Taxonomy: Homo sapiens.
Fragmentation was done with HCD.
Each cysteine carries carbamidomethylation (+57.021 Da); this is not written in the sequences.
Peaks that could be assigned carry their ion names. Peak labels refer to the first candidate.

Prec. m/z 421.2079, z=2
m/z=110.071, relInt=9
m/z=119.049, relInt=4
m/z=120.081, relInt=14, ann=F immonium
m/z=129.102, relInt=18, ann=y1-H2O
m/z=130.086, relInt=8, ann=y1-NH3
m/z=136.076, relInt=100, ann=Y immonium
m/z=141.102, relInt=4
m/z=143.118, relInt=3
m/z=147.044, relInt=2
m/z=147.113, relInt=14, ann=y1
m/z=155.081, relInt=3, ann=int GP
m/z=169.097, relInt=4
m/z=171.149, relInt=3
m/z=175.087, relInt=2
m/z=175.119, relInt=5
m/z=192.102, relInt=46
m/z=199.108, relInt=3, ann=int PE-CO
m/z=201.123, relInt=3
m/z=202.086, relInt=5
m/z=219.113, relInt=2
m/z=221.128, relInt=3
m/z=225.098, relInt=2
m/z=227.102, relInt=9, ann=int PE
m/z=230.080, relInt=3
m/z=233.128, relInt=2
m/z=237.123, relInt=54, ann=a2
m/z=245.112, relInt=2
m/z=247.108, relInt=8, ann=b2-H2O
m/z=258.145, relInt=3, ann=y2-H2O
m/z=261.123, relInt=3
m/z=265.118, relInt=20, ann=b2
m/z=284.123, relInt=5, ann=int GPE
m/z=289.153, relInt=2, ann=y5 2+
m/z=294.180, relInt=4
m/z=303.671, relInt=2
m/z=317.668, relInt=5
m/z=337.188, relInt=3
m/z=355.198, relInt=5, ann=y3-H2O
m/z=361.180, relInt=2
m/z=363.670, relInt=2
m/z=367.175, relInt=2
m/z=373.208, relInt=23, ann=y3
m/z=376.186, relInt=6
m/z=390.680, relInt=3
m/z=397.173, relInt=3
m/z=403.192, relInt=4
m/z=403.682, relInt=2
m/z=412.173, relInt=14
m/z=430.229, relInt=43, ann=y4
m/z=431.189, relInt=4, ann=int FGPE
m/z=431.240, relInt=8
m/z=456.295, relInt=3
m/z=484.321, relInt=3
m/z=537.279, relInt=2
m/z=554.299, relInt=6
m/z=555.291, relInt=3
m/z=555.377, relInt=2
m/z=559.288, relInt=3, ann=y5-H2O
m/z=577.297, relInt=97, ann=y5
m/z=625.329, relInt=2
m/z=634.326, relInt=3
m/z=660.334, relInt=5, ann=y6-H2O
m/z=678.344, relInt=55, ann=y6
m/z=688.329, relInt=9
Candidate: YTFGPEK
Confidence in the match: firm, 99%
Elemental formula: C40H56N8O12
Calculated monoisotopic mass: 840.4018 Da
Precursor mass error: -0.6 ppm
Bonds covered: 5 of 6
From protein: Actin-related protein 2 (ACTR2, P61160)